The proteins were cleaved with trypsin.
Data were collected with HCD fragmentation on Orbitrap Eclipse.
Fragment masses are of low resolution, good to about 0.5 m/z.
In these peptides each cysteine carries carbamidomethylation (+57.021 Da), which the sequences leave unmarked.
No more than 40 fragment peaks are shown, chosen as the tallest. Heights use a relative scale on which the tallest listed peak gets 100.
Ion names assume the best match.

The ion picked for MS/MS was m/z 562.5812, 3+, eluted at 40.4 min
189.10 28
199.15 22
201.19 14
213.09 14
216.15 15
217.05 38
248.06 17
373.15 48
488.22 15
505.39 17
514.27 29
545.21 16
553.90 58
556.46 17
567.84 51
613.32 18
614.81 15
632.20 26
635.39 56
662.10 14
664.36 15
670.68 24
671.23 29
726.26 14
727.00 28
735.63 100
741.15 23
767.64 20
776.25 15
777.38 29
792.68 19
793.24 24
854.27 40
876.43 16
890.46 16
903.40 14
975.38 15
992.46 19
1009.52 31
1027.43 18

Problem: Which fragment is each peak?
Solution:
373.15: y3
975.38: y8
635.39: y10++
671.23: y11++
735.63: y12++
793.24: y13++
217.05: b2
199.15: b2-H2O
189.10: a2
488.22: y4 or y8++

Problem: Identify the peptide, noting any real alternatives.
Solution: TDEAFFDSERDPEK (0.99)

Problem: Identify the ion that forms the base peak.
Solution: The peak at m/z 735.63 belongs to y12++, i.e. the last 12 residues (EAFFDSERDPEK), charge 2+.

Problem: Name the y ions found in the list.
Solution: y3, y8, y10, y11, y12 and y13.

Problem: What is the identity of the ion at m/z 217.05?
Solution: m/z 217.05 is identified as b2, representing the first 2 residues (TD), charge 1+.

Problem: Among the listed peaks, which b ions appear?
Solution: b2.